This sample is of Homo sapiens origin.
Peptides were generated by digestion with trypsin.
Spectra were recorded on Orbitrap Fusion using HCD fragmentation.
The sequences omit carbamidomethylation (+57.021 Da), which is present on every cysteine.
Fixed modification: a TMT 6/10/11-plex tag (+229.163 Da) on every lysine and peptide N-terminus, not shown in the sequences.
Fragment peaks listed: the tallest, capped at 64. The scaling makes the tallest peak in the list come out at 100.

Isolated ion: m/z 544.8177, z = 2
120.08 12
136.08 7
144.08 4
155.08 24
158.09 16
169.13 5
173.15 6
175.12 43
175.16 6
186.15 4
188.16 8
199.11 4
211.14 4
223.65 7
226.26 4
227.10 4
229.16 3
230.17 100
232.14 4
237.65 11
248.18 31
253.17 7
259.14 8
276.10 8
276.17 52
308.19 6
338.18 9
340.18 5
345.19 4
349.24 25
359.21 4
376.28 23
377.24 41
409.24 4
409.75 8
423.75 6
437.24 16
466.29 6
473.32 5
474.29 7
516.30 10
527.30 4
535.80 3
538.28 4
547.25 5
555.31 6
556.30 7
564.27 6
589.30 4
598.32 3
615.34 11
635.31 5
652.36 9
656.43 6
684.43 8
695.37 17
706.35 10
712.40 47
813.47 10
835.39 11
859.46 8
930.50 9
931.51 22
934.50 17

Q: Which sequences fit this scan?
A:
  FPPIETR (prob. 98%)

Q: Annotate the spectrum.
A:
ion	m/z
imm. F	120.08
y1-NH3	158.09
y1	175.12
intact tag	230.17
y2-NH3	259.14
y2	276.17
int PIE	340.18
a1	349.24
b1	377.24
int PPIE	437.24
b2	474.29
int PPIET	538.28
y5-NH3	598.32
y5	615.34
a4	656.43
b4	684.43
y6-NH3	695.37
y6	712.40
b5	813.47